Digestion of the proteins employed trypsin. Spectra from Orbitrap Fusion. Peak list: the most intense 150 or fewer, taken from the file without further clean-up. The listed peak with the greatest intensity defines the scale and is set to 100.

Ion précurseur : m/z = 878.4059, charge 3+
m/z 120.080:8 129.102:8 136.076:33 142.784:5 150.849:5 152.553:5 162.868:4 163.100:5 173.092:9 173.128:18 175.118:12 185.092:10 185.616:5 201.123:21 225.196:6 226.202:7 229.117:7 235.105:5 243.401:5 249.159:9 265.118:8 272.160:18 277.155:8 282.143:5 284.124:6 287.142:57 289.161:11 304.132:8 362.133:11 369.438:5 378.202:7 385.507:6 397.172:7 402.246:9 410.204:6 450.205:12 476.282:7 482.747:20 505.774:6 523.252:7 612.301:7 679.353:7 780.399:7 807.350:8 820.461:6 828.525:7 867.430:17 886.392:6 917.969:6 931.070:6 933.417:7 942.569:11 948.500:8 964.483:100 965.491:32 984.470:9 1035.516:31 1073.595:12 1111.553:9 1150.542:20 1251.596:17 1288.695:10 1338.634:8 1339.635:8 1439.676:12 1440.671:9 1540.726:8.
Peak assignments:
175.118 y1+
289.161 y2+
402.246 y3+
679.353 y5+
780.399 y6+
867.430 y7+
964.483 y8+
482.747 y8++
1035.516 y9+
1150.542 y10+
1251.596 y11+
1338.634 y12+
1439.676 y13+
1540.726 y14+
984.470 y19++
287.142 b2+
450.205 b3+
173.092 internal AT
185.092 internal PS
249.159 internal IY-CO
265.118 internal YT
277.155 internal IY
284.124 internal DAP
378.202 internal IYT
136.076 immonium Y
965.491 y8+ M+1
1339.635 y12+ M+1
1440.671 y13+ M+1
Plausible peptides:
1) [+42.0106]-MIYTDPTTGATTSTDAPSTNYLNR 0.99
Calculated mass: 2632.1963 Da | Bond coverage: 16 of 23 | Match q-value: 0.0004 | Measured neutral mass: 2632.196 Da | Stretches of unproven order: M1-I2, T4-D5, P6-A10, N20-Y21